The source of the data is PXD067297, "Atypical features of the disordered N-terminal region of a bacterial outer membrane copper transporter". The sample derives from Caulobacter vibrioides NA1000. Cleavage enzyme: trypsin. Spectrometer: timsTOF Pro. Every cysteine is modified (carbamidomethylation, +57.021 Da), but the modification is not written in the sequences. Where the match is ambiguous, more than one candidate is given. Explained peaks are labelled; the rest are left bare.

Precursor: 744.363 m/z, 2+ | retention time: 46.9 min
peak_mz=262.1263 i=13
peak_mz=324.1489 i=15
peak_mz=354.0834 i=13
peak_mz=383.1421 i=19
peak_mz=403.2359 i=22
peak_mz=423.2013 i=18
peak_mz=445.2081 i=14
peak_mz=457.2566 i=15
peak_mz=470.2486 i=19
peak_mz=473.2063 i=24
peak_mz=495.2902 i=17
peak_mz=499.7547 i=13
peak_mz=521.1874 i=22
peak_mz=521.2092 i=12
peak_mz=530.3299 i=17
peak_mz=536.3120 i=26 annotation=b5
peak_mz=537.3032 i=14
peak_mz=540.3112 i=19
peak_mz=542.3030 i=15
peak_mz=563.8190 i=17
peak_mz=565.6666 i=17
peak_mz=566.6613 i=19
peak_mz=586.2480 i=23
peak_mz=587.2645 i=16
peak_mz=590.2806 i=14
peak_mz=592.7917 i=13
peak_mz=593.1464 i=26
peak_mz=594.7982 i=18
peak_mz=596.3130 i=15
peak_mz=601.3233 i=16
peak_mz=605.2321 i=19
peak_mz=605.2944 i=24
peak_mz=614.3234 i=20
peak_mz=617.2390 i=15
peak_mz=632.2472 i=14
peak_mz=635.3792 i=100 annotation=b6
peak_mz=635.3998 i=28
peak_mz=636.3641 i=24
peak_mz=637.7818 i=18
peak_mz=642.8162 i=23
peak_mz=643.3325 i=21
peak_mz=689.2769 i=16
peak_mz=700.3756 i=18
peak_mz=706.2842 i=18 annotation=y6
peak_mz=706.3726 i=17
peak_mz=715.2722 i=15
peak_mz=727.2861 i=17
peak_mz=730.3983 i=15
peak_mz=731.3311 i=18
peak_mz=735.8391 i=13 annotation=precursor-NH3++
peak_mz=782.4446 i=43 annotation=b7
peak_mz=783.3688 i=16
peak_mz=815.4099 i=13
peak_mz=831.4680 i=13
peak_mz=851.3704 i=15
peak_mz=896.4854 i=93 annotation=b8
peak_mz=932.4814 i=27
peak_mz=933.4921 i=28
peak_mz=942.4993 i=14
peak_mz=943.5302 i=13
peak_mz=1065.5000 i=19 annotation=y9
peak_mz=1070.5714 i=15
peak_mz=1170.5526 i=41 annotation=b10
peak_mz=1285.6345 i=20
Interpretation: VPPELVFNCNLGE (prob. 98%)
Modifications: only the fixed ones | Chemical formula: C66H102N16O21S | Theoretical neutral mass: 1486.7126 Da | Bonds covered: 6 of 12 | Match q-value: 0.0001 | Neutral mass: 1486.711 Da | Specificity: one end was not made by the enzyme | Order not fixed by the main ion series: V1-E4, C9-N10, L11-E13